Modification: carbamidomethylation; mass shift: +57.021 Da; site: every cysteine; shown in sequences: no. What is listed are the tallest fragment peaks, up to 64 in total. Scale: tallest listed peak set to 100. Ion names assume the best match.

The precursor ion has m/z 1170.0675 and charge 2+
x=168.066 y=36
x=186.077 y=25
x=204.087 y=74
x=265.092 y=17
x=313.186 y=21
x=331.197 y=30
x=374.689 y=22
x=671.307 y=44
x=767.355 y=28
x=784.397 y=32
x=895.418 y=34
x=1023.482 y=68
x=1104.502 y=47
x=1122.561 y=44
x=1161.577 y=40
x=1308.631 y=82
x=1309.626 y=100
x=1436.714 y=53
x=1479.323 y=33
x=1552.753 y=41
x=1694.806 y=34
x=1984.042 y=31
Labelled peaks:
895.418 y7
1023.482 y8
1104.502 y19-H2O++
1122.561 y9
1308.631 y10
1309.626 y10 isotope
1436.714 y11
Best candidate: LASSQTEADKWVQENVQSYR
Estimated probability: 90%
Elemental formula: C100H155N29O36; Monoisotopic mass: 2338.1190 Da; Cleavages seen: 5 of 19

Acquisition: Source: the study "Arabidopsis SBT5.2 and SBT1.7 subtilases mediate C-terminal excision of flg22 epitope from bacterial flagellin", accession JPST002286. Sample details: organism: Arabidopsis thaliana; strain: Columbia; material: submerged culture medium; genotype: wild type; medium: B5 liquid medium with 1% sucrose; extract: Lys-C/trypsin digest. Digest: trypsin. These are HCD spectra acquired on Q Exactive.